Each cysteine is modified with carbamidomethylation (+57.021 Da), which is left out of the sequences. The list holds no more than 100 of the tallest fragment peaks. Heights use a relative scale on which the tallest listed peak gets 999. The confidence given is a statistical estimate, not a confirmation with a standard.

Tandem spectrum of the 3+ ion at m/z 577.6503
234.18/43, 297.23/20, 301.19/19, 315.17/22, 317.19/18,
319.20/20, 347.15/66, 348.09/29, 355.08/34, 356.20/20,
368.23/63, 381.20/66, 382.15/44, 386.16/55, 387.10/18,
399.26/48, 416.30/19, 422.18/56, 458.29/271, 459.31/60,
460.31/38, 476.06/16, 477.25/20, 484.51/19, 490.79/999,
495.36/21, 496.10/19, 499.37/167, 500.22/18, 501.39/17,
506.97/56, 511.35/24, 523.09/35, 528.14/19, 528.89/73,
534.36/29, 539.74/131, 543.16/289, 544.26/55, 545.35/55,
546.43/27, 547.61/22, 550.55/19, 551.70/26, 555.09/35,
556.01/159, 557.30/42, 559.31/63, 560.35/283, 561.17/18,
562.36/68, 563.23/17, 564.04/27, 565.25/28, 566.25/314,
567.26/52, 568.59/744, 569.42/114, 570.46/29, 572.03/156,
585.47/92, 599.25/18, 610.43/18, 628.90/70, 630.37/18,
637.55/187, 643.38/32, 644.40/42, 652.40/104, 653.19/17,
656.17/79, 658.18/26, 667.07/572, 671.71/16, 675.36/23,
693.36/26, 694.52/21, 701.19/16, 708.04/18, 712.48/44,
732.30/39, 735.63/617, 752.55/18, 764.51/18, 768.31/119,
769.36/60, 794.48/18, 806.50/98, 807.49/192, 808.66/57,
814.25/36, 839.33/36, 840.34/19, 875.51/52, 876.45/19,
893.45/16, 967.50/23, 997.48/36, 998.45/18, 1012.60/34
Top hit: NFHYITILRDPVSR - confident
PTMs: none; Elemental formula: C79H123N23O21; Mass error: +1.5 ppm; Share of listed intensity explained: 40%; Bond coverage: 5 of 13; Protein: Heparan-sulfate 6-O-sulfotransferase 2 (HS6ST2, Q96MM7); Protein positions: 317-330; Taxon: Homo sapiens; Residues whose order the peaks leave open: F2-H3, T6-D10, P11-R14
Assignments: 458.29: y4 | 528.89: y9++ | 585.47: y10++ +I | 667.07: y11++ +Y | 539.74: y13+++ +FH | 399.26: b3 +NFH | 562.36: b4 +Y | 675.36: b5 +I | 637.55: b10++ | 234.18: a2 | 490.79: y12+++ or b12+++ | 735.63: y12++ or b12++ | 572.03: prec-H2O+++ | 459.31: y4 M+1 | 563.23: b4 M+1

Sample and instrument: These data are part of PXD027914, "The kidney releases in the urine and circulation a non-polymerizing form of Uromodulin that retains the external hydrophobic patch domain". The sample originates from Homo sapiens. The sample: method: Orbitrap Fusion Lumos, trypsin digest, CID. The digesting enzyme was trypsin. The peptide ions were fragmented by CID. Fragments were measured at unit resolution, so match them within 0.5 m/z.